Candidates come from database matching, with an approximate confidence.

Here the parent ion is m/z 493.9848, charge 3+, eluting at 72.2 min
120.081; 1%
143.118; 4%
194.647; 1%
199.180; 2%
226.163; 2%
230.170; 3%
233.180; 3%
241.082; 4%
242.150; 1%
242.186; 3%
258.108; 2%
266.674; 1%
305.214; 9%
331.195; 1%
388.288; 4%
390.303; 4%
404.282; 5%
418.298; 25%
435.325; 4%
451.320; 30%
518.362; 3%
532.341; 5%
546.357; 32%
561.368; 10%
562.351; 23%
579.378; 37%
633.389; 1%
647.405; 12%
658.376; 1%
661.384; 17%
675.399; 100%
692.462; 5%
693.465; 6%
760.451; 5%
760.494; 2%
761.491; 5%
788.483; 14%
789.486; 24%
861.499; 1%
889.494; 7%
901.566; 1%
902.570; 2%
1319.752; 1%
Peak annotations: 451.32 -> y1 +K[TMTpro] | 226.16 -> y1^2 | 579.38 -> y2 +Q | 692.46 -> y3 +I | 418.30 -> b1 +[TMTpro]-L | 546.36 -> b2 +Q | 675.40 -> b3 +E | 788.48 -> b4 +L | 901.57 -> b5 +I | 561.37 -> y2-H2O | 562.35 -> y2-NH3 | 658.38 -> b3-NH3 | 390.30 -> a1 | 518.36 -> a2 | 647.41 -> a3 | 242.15 -> int IQ | 258.11 -> int QE | 305.21 -> intact tag
Match: [TMTpro]-LQELIQK[TMTpro] 0.90; [TMTpro]-LQEILQK[TMTpro] 0.05
Calculated monoisotopic mass: 1478.9318 Da
Matched intensity: 74%
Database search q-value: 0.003
Precursor neutral mass: 1478.933 Da
Stretches of unproven order: none

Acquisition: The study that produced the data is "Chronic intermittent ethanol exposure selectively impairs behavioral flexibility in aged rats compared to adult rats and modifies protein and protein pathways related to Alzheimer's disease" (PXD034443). Sample organism: Rattus norvegicus. Conditions of this sample: material: hippocampus; time: aged (70 weeks old at start); tmt mix: ethanol gavage and water gavage rats; fraction: 13. The digest was prepared with trypsin. MS instrument: Q Exactive HF.